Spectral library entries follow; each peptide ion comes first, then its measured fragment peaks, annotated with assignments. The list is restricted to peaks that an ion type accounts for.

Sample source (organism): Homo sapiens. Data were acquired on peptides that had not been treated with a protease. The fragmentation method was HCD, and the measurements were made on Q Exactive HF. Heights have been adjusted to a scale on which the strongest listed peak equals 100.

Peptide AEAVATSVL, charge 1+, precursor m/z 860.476
72.0815, Intensität 28 imm. V
84.0451, Intensität 6 imm. E-H2O
86.0970, Intensität 35 imm. L/I
173.0925, Intensität 14 a2
201.0872, Intensität 40 b2
231.1705, Intensität 9 y2
242.1494, Intensität 10 int. AVA
254.1497, Intensität 9 int. VAT-H2O
272.1243, Intensität 100 b3
272.1606, Intensität 7 int. VAT
300.1561, Intensität 10 int. EAV
343.1977, Intensität 37 a4
353.1829, Intensität 9 b4-H2O
359.1927, Intensität 13 int. VATS
371.1928, Intensität 48 b4
414.2346, Intensität 14 a5
442.2290, Intensität 21 b5
472.2776, Intensität 7 y5-H2O
525.2668, Intensität 16 b6-H2O
543.2783, Intensität 12 b6
612.2980, Intensität 17 b7-H2O
711.3678, Intensität 6 b8-H2O
Match confidence: 99%

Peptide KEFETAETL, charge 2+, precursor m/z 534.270
74.0608, Intensität 24 imm. T
84.0451, Intensität 21 imm. E-H2O
84.0815, Intensität 51 imm. K-NH3
86.0971, Intensität 100 imm. L/I
101.1078, Intensität 3 a1
102.0555, Intensität 22 imm. E
120.0812, Intensität 6 imm. F
132.1022, Intensität 38 y1
215.1392, Intensität 10 y2-H2O
233.1499, Intensität 24 y2
240.1345, Intensität 8 b2-H2O
258.1446, Intensität 4 b2
302.1351, Intensität 3 int. ETA
617.2943, Intensität 3 b5-H2O
635.3015, Intensität 2 b5
706.3431, Intensität 7 b6
835.3845, Intensität 7 b7
936.4341, Intensität 2 b8
Match confidence: 99%

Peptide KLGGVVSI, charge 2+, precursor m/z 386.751
60.0452, Intensität 23 imm. S
72.0815, Intensität 52 imm. V
84.0815, Intensität 38 imm. K-NH3
86.0971, Intensität 100 imm. L/I
132.1022, Intensität 72 y1
159.1129, Intensität 2 int. VS-CO
171.1130, Intensität 2 int. LG
187.1083, Intensität 5 int. VS
201.1236, Intensität 12 y2-H2O
214.1189, Intensität 8 int. GGV
214.1915, Intensität 3 a2
219.1342, Intensität 72 y2
299.2078, Intensität 5 b3
300.1921, Intensität 2 y3-H2O
313.1873, Intensität 10 int. GGVV
327.2033, Intensität 7 int. LGGV
356.2298, Intensität 2 b4
427.3033, Intensität 9 a5
455.2982, Intensität 26 b5
526.3718, Intensität 10 a6
554.3671, Intensität 16 b6
613.4051, Intensität 3 a7
623.3884, Intensität 4 b7-H2O
641.3992, Intensität 8 b7
Match confidence: 98%

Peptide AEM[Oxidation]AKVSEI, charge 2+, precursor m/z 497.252
72.0815, Intensität 57 imm. V
84.0451, Intensität 23 imm. E-H2O
84.0815, Intensität 69 imm. K-NH3
86.0971, Intensität 100 imm. L/I
102.0555, Intensität 35 imm. E
132.1022, Intensität 59 y1
173.0924, Intensität 54 a2
201.0873, Intensität 37 b2
243.1344, Intensität 16 y2-H2O
330.1137, Intensität 4 b3-H2O
347.1751, Intensität 4 int. M[Oxidation]AK
348.1225, Intensität 8 b3
446.2437, Intensität 10 int. M[Oxidation]AKV
447.2436, Intensität 10 y4
646.3790, Intensität 9 y6
793.4118, Intensität 12 y7
862.3975, Intensität 4 b8
Match confidence: 98%